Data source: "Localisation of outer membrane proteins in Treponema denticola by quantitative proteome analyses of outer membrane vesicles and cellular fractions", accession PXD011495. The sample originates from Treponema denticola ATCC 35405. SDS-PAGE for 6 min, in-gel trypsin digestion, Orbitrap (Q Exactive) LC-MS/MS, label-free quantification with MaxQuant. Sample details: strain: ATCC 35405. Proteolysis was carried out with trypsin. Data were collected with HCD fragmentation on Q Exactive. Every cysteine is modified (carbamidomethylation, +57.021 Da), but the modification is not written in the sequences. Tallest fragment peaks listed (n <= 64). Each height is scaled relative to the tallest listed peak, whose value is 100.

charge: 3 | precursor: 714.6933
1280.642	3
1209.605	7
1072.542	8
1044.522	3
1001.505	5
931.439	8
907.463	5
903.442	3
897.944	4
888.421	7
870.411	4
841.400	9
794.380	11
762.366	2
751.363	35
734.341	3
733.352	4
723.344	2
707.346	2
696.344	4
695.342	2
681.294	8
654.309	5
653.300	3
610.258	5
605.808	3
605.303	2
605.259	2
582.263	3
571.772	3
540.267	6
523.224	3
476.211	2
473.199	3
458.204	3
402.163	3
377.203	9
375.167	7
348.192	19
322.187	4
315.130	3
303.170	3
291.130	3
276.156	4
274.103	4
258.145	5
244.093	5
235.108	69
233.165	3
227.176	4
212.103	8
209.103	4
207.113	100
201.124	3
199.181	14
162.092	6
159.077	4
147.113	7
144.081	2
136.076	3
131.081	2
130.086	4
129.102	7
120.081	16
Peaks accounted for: 207.11: a2, 235.11: b2, 751.36: y6, 348.19: b3, 120.08: immonium F, 199.18: int(LI-CO), 841.40: y15(2+), 377.20: y3, 212.10: int(PN), 1072.54: y9, 888.42: y7, 129.10: y1-H2O, 1209.61: y10, 375.17: int(PNY), 147.11: y1, 540.27: y4, 258.15: y2-H2O, 1001.51: y8, 244.09: int(DQ), 654.31: y5, 870.41: y7-H2O, 227.18: int(LI), 274.10: int(SAD), 209.10: int(AH), 322.19: int(HAL), 733.35: y6-H2O, 276.16: y2, 159.08: int(SA), 897.94: y16(2+), 130.09: y1-NH3, 734.34: y6-NH3, 201.12: int(IS), 315.13: int(ADQ), 1280.64: y11, 402.16: int(SADQ), 136.08: immonium Y, 605.81: y10(2+) iso1, 131.08: int(SA-CO), 605.30: y10(2+), 476.21: int(PNYT), 762.37: y13(2+), 605.26: int(PNYTE)
First choice: SFLISADQAHALHPNYTEK (0.99)
Mods: none | Elemental formula: C96H144N26O30 | Monoisotopic mass: 2141.0542 Da | Error: +1.8 ppm | Share of listed intensity explained: 82% | Backbone bonds with an ion: 15 of 18 | Taxon: Treponema denticola | Measured neutral mass: 2141.058 Da | Order taken from the database: S1-F2, S5-A6, D7-Q8